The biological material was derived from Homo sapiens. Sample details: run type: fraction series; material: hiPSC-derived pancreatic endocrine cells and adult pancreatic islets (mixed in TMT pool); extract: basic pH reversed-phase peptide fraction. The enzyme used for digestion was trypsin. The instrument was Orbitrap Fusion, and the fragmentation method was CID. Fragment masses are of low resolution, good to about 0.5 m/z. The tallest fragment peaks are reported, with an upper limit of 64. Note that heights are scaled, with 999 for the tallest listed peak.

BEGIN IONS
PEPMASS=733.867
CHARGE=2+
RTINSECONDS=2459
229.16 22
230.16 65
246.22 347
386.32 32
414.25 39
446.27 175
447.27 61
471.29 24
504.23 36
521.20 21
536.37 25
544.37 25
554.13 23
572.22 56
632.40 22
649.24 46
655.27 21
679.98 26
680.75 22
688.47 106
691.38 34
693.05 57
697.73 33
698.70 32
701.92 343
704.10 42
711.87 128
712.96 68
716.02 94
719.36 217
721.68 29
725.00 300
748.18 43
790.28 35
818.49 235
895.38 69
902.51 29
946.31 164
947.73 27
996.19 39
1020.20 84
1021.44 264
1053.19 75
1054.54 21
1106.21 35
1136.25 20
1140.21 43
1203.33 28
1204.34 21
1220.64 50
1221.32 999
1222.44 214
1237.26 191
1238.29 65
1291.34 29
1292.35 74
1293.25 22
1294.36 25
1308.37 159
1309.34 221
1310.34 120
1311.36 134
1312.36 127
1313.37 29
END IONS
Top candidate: (tmt)-PSGTFVQC(cam)DAR [0.99]
Mods: a TMT 6/10/11-plex tag on the N-terminus and carbamidomethylation on C8
Calculated mass: 1465.7187 Da
Cleavages seen: 8 of 10
Source protein: Proteasome subunit alpha type-5 (PSMA5, P28066)
Location: 158-168
Neutral mass: 1465.719 Da
Specificity: one end was not made by the enzyme
What each peak is: 229.16: y2-NH3 | 246.22: y2 | 386.32: a2 | 414.25: b2 | 471.29: b3 | 504.23: y4-NH3 | 521.20: y4 | 554.13: b4-H2O | 572.22: b4 | 649.24: y5 | 691.38: a5 | 719.36: b5 | 725.00: precursor-H2O 2+ | 748.18: y6 | 818.49: b6 | 895.38: y7 | 946.31: b7 | 1203.33: b9-H2O | 1221.32: b9 | 1222.44: b9 isotope | 1292.35: b10 | 1293.25: b10 isotope